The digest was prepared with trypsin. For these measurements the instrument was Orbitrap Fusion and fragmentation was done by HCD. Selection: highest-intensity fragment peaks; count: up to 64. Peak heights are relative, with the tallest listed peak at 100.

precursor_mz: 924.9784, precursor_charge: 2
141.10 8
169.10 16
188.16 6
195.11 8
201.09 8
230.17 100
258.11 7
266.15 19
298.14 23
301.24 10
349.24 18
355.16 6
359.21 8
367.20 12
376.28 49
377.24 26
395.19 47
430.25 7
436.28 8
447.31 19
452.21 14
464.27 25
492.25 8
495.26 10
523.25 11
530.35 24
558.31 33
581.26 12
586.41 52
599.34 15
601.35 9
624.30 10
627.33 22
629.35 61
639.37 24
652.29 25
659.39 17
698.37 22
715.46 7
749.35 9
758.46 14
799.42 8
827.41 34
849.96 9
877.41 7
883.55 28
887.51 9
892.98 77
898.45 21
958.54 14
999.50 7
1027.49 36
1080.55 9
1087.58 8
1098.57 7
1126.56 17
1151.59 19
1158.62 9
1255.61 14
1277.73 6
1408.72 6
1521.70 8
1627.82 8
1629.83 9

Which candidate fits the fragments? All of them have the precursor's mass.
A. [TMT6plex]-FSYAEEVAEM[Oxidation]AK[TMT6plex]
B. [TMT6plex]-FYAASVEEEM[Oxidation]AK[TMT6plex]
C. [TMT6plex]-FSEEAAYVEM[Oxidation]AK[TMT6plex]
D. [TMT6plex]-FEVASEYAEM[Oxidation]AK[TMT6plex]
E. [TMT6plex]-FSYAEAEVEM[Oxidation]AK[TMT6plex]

E; [TMT6plex]-FSYAEAEVEM[Oxidation]AK[TMT6plex].

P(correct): 99%
Matched peaks: 230.17: whole tag | 349.24: a(1)+ | 376.28: y(1)+ | 377.24: b(1)+ | 436.28: a(2)+ | 447.31: y(2)+ | 464.27: b(2)+ | 530.35: y(3)-CH4SO+ | 599.34: a(3)+ | 627.33: b(3)+ | 659.39: y(4)-CH4SO+ | 698.37: b(4)+ | 758.46: y(5)-CH4SO+ | 799.42: a(5)+ | 827.41: b(5)+ | 887.51: y(6)-CH4SO+ | 892.98: precursor-CH4SO++ | 898.45: b(6)+ | 958.54: y(7)-CH4SO+ | 999.50: a(7)+ | 1027.49: b(7)+ | 1087.58: y(8)-CH4SO+ | 1098.57: a(8)+ | 1126.56: b(8)+ | 1151.59: y(8)+ | 1158.62: y(9)-CH4SO+ | 1255.61: b(9)+ | 1408.72: y(11)-CH4SO+